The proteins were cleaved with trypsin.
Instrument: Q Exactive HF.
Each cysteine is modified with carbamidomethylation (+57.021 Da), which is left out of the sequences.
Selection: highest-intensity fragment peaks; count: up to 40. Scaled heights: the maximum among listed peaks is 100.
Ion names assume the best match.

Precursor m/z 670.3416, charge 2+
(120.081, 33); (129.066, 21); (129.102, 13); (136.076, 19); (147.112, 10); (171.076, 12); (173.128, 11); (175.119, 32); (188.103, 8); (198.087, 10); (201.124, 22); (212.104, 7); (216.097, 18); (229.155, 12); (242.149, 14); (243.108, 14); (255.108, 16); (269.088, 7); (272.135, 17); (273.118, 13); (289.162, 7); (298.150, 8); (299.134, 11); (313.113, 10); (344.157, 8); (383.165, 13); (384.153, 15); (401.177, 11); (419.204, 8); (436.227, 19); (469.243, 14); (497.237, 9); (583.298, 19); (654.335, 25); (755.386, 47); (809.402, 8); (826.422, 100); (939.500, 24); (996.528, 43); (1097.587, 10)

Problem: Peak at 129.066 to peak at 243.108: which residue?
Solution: Spacing 114.042 -> asparagine (N), residue mass 114.043.

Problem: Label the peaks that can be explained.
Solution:
y1 +R: 175.119
y2 +N: 289.162
y3 +F: 436.227
y4 +F: 583.298
y5 +A: 654.335
y6 +T: 755.386
y7 +A: 826.422
y8 +I: 939.500
y9 +G: 996.528
b2 +AG: 129.066
b3 +N: 243.108
b4 +T: 344.157
b5 +G: 401.177
y2-NH3: 272.135
y3-NH3: 419.204
y7-NH3: 809.402
b5-H2O: 383.165
b5-NH3: 384.153
b6-NH3: 497.237
int. NT-CO: 188.103
int. NT-H2O: 198.087
int. NT: 216.097
int. GIA: 242.149
int. GNT-H2O: 255.108
int. GNT: 273.118
imm F: 120.081

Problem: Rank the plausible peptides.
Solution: AGNTGIATAFFNR
Match confidence: 99%
Not ruled out: none found